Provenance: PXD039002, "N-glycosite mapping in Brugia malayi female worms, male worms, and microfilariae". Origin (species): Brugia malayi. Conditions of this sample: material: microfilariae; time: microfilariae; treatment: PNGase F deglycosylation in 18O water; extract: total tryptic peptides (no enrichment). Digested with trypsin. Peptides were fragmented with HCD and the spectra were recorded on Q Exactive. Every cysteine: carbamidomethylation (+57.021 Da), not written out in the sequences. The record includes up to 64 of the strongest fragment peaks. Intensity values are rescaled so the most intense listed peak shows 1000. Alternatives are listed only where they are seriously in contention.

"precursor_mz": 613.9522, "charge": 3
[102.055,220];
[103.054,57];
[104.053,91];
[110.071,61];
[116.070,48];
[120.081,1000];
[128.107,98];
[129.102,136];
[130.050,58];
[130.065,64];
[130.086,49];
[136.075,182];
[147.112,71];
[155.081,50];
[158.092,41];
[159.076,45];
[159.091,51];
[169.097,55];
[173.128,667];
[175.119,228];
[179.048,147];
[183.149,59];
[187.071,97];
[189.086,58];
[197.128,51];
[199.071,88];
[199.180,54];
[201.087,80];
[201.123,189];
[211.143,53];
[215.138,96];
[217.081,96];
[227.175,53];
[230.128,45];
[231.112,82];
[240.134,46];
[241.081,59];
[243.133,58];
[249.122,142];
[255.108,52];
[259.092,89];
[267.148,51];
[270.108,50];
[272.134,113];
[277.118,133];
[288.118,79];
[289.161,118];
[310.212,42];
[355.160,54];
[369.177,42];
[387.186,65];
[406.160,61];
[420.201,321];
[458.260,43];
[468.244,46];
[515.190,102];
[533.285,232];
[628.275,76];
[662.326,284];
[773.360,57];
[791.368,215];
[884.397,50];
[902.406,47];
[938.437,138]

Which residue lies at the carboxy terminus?
Arginine, R.

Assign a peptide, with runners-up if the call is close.
SIEGVSEAEFEEIMNR - confident, 99%

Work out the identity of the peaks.
120.081 [immonium F] | 173.128 [a2] | 420.201 [y3] | 662.326 [y5] | 533.285 [y4] | 175.119 [y1] | 102.055 [immonium E] | 791.368 [y6] | 201.123 [b2] | 249.122 [internal EF-CO] | 938.437 [y7] | 277.118 [internal EF] | 289.161 [y2] | 272.134 [y2-NH3] | 187.071 [internal EG] | 215.138 [internal IE-CO] | 217.081 [internal SE] | 104.053 [immonium M] | 259.092 [internal EE] | 199.071 [internal SE-H2O] | 201.087 [internal EA] | 288.118 [internal SEA] | 387.186 [b4] | 406.160 [internal EFE] | 241.081 [internal EE-H2O] | 243.133 [internal IE] | 189.086 [internal SE-CO] | 773.360 [b8] | 267.148 [y4++] | 884.397 [b9-H2O] | 270.108 [internal SEA-H2O] | 902.406 [b9] | 468.244 [b5-H2O] | 159.076 [internal EG-CO] | 369.177 [b4-H2O] | 158.092 [y1-NH3]

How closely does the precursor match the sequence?
Calc. m/z 613.9525, error -0.5 ppm.

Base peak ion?
What appears at m/z 120.081 is immonium F, namely the immonium ion of phenylalanine.

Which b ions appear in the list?
b2, b4, b8 and b9.

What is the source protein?
RRM domain-containing protein (Bma-cfim-2, A0A4E9FZZ7), residues 411 to 426; the same sequence is also encoded elsewhere (other genes: 1).